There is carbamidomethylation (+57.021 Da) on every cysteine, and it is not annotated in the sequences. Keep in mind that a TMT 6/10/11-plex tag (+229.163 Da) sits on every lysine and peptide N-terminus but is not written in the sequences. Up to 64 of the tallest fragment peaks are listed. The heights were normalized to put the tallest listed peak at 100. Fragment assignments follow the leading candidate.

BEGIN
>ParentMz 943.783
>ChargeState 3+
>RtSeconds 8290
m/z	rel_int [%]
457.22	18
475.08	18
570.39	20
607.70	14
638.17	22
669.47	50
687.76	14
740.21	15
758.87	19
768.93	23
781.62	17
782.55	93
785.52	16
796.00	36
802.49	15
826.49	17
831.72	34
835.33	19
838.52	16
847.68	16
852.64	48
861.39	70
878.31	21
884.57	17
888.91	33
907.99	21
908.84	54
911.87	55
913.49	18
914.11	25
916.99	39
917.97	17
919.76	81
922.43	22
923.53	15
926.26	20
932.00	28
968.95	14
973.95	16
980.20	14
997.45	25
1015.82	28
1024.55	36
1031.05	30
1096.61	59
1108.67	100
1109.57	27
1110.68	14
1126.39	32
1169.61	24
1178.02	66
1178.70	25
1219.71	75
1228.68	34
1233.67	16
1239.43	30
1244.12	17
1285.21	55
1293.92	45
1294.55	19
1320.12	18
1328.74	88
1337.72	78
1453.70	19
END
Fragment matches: 475.08 -> y4, 638.17 -> y5, 997.45 -> y8, 1126.39 -> y9, 1239.43 -> y10, 768.93 -> y12++, 861.39 -> y14++, 1024.55 -> y17++, 1244.12 -> y22++, 570.39 -> b4, 669.47 -> b5, 782.55 -> b6, 1108.67 -> b9, 1453.70 -> b12, 796.00 -> b13++, 852.64 -> b14++, 916.99 -> b15++, 973.95 -> b16++, 1031.05 -> b17++, 1096.61 -> b18++, 1178.02 -> b19++, 1228.68 -> b20++, 1294.55 -> b21++, 1337.72 -> b22++, 907.99 -> b15-H2O++, 1219.71 -> b20-H2O++, 1285.21 -> b21-H2O++, 1328.74 -> b22-H2O++, 457.22 -> b3 or y4-H2O, 1109.57 -> b9 M+1
Interpretation: LGGIVLPNDGQCHLENNMYTMSH
P(correct): 99%
Other contenders: nothing close
PTMs: only the fixed ones
Calculated monoisotopic mass: 2828.3247 Da
Bonds covered: 17 of 22
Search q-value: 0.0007
Specificity: one end was not made by the enzyme

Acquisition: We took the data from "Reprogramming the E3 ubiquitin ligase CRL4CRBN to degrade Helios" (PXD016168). The sample was obtained from Homo sapiens. The sample: run type: fraction series; strain: Jurkat; material: cells; health: T-cell acute lymphoblastic leukemia cell line; time: 4 hours; tmt channels: vehicle (DMSO) x3, ALV1 1 µM, ALV2 1 µM; fraction: 5. Enzyme: trypsin. Instrument: Orbitrap Fusion Lumos (fragmentation by CID). MS2 resolution: low (0.5 m/z tolerance).